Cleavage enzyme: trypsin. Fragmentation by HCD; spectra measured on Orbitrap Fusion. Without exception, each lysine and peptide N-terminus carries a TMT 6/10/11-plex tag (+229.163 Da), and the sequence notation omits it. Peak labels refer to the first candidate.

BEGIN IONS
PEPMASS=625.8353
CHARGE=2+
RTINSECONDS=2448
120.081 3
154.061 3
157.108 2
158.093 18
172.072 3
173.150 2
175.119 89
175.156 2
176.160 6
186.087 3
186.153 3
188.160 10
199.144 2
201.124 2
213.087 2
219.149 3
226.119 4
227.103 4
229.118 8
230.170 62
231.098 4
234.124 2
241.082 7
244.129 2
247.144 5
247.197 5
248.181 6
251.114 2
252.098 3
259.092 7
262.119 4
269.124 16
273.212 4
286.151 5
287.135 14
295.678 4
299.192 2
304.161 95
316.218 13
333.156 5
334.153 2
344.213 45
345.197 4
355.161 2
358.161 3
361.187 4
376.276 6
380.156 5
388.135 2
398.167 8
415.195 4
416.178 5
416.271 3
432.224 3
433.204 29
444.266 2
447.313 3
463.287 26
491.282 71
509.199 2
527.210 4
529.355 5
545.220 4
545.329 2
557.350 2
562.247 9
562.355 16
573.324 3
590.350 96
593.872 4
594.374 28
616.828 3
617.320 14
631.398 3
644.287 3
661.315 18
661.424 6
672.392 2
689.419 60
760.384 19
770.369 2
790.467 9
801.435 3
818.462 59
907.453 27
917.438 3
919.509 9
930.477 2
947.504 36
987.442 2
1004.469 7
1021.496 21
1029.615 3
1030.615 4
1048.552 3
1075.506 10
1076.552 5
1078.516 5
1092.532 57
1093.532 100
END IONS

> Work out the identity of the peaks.
120.081 -> immonium F; 157.108 -> y1-18; 158.093 -> y1-17; 175.119 -> y1; 199.144 -> internal VV; 201.124 -> internal VE-28; 219.149 -> internal FV-28; 229.118 -> internal VE; 230.170 -> intact tag; 231.098 -> internal EE-28; 241.082 -> internal EE-18; 247.144 -> internal FV; 259.092 -> internal EE; 286.151 -> y2-18; 287.135 -> y2-17; 304.161 -> y2; 316.218 -> a1; 344.213 -> b1; 358.161 -> internal VEE; 388.135 -> internal EEE; 415.195 -> y3-18; 416.178 -> y3-17; 433.204 -> y3; 463.287 -> a2; 491.282 -> b2; 545.220 -> y4-17; 562.247 -> y4; 562.355 -> a3; 573.324 -> b3-17; 590.350 -> b3; 616.828 -> precursor-18^2; 617.320 -> precursor-17^2; 644.287 -> y5-17; 661.315 -> y5; 661.424 -> a4; 672.392 -> b4-17; 689.419 -> b4; 760.384 -> y6; 790.467 -> a5; 801.435 -> b5-17; 818.462 -> b5; 907.453 -> y7; 919.509 -> a6; 930.477 -> b6-17; 947.504 -> b6; 1048.552 -> a7; 1076.552 -> b7

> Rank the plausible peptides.
NFVVEEER
Match probability: 99%

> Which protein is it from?
205 kDa microtubule-associated protein (Map205, P23226), residues 690 to 697.

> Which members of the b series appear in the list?
b1, b2, b3, b4, b5, b6 and b7.

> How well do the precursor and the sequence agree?
By calculation the m/z is 625.8326, which means an error of +4.4 ppm.